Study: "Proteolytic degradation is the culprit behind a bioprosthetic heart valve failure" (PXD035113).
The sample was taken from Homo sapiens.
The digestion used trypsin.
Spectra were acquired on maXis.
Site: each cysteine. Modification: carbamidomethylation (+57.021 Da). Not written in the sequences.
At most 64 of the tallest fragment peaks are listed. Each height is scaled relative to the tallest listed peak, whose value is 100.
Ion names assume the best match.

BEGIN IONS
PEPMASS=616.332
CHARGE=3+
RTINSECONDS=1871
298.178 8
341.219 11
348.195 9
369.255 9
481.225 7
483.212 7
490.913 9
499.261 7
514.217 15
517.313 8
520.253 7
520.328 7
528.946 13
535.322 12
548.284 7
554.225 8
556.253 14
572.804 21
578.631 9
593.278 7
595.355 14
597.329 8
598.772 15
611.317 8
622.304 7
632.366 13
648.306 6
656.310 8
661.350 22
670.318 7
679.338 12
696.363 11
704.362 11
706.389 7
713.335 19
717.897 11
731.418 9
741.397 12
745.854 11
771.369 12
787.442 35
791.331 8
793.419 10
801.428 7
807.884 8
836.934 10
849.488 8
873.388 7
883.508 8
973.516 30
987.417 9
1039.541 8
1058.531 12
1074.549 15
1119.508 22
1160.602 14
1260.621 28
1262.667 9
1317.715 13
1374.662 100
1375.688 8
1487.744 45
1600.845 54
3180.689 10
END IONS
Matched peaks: y12 1374.662, y14 1600.845, y13 1487.744, y7 787.442, y9 973.516, y11 1260.621, y10 1074.549, y12-NH3^2+ 679.338, LIN internal 341.219, y4 517.313, y11-NH3^2+ 622.304
Leading candidate: FVLINWTGEGVNDVRK
Conf.: 0.99
Chemical formula: C84H131N23O24
Theoretical neutral mass: 1845.9737 Da
Share of listed intensity explained: 38%
Source protein: Drebrin-like protein (DBNL, Q9UJU6)
Taxon: Homo sapiens
Precursor neutral mass: 1845.974 Da
Residues whose order the peaks leave open: F1-V2, G8-E9, G10-N12, D13-K16